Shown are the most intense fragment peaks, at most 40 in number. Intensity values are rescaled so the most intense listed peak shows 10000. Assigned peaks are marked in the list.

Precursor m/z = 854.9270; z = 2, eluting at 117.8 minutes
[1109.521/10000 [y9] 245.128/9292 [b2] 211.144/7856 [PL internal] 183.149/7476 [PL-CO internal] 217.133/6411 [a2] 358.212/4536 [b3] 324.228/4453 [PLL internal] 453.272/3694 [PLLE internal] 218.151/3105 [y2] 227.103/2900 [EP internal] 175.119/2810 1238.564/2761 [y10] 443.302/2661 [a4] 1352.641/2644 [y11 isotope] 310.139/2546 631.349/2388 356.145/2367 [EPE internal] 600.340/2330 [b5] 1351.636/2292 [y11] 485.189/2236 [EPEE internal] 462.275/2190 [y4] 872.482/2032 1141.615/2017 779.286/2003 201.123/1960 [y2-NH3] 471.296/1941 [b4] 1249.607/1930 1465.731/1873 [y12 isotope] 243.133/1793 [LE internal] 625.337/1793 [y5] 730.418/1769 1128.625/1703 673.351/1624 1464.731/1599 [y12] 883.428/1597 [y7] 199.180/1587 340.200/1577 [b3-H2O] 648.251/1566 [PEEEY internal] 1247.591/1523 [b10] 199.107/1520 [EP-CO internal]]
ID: FPLLEPEEEYMLAK
Reliability: confident
PTMs: none; Monoisotopic mass: 1707.8430 Da; Precursor mass error: -2.1 ppm; Intensity explained: 81%; Cleavages seen: 8 of 13; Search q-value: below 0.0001; Protein: RNA polymerase sigma factor RpoH (rpoH-2, Q5LTK5); Residues whose order the peaks leave open: F1-P2, P6-E7, M11-L12, A13-K14

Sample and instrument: The study covers Alteromonas macleodii and Ruegeria pomeroyi DSS-3. The sample was digested using trypsin. Data were collected on Orbitrap Fusion.